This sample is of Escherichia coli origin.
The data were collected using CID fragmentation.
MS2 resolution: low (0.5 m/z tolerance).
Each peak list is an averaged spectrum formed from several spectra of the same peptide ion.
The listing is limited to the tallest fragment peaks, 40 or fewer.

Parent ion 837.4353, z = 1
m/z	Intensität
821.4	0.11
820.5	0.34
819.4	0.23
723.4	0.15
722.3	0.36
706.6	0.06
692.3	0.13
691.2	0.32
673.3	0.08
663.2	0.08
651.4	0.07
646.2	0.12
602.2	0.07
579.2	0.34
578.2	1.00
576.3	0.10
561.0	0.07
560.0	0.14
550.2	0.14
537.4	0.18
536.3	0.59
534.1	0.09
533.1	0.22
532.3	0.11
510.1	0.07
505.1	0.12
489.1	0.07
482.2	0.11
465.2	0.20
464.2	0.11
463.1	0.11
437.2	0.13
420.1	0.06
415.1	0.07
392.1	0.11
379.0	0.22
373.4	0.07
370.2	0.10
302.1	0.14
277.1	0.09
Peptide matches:
  DADYLIK, very strong
Modified residues: none; Calculated mass: 836.4280 Da; Matched intensity: 60%; Bond coverage: 6 of 6
Peak identities: 302.1 (b3), 437.2 (a4), 465.2 (b4), 536.3 (y4), 537.4 (y4 iso1), 550.2 (a5), 578.2 (b5), 579.2 (b5 iso1), 651.4 (y5), 663.2 (a6), 673.3 (b6-H2O), 691.2 (b6), 692.3 (b6 iso1), 722.3 (y6), 723.4 (y6 iso1), 819.4 (prec-H2O)